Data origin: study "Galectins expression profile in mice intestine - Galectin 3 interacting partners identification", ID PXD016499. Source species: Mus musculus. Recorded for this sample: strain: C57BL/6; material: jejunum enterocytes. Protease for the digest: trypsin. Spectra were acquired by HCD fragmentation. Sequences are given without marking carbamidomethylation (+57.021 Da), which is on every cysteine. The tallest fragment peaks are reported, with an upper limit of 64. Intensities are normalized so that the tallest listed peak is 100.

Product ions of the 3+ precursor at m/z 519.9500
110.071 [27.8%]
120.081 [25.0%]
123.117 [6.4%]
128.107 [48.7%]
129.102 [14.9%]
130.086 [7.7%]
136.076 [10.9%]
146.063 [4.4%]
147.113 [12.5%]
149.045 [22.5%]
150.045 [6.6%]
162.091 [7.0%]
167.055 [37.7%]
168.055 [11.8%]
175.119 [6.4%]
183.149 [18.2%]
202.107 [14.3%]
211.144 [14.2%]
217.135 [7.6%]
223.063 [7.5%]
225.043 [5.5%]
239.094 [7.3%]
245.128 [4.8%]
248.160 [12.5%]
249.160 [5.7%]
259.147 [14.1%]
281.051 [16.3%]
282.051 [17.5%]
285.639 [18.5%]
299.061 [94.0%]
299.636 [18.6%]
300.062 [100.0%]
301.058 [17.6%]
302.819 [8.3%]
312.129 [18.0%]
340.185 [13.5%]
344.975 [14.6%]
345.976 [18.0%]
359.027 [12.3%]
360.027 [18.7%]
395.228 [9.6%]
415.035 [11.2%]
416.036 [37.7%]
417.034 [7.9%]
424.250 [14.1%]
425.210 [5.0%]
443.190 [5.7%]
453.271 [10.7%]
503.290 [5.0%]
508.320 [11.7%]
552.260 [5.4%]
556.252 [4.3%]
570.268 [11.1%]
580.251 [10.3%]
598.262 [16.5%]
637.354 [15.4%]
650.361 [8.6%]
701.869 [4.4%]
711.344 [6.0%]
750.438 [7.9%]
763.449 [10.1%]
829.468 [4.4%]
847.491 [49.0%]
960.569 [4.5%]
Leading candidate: [Acetyl]-IMSSHLPIELFTK [good, 85%]
Modifications: acetylation on the N-terminus
Share of listed intensity explained: 37%
Bonds covered: 8 of 12
From protein: Sulfotransferase 2B1 (Sult2b1, O35400)
Location: 118-130
Taxon: Mus musculus
Measured neutral mass: 1556.828 Da
Fragment assignments: y7 at 847.491; a1 at 128.107; imm(H) at 110.071; imm(F) at 120.081; b5^2 at 299.636; int(SSH) at 312.129; b5 at 598.262; y5 at 637.354; y1-H2O at 129.102; y7^2 at 424.250; a2 at 259.147; int(PIE) at 340.185; y1 at 147.113; y2 at 248.160; a5 at 570.268; int(LPIE) at 453.271; b5-H2O at 580.251; y3 at 395.228; y6 at 750.438; y1-NH3 at 130.086; b6 at 711.344; b4-H2O at 443.190; y8 at 960.569; y12^2 at 701.869